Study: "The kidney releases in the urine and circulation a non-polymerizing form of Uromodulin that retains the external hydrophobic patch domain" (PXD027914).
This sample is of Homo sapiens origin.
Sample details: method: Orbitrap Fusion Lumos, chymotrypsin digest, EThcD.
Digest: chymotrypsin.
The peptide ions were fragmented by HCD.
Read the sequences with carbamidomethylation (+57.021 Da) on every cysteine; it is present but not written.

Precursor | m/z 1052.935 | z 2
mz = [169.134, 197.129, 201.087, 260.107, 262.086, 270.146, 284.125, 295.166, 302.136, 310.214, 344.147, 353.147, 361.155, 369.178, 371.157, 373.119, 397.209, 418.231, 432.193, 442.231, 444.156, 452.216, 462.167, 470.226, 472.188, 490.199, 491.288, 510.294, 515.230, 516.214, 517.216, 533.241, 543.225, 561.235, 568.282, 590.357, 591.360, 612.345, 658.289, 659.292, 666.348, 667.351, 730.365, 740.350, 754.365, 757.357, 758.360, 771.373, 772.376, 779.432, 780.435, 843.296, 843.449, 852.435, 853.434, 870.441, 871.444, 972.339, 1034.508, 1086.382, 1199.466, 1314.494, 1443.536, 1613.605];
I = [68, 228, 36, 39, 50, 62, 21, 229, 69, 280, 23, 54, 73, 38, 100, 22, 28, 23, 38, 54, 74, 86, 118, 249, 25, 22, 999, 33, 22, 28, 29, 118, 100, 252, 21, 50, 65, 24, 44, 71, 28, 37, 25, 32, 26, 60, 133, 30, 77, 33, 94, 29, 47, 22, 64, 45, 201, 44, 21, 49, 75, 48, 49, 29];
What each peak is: 344.147: y3-NH3+, 843.296: b7+, 972.339: b8+, 1086.382: b9+, 1199.466: b10+, 1314.494: b11+, 1443.536: b12+, 1613.605: b14-H2O+
Possible peptides: {"HTMDDNEENLDESTIDNL": "probable, 90%"}
Protein: Glutaminyl-peptide cyclotransferase (QPCT, Q16769)
Protein positions: 330-347
Organism: Homo sapiens
Precursor neutral mass: 2103.855 Da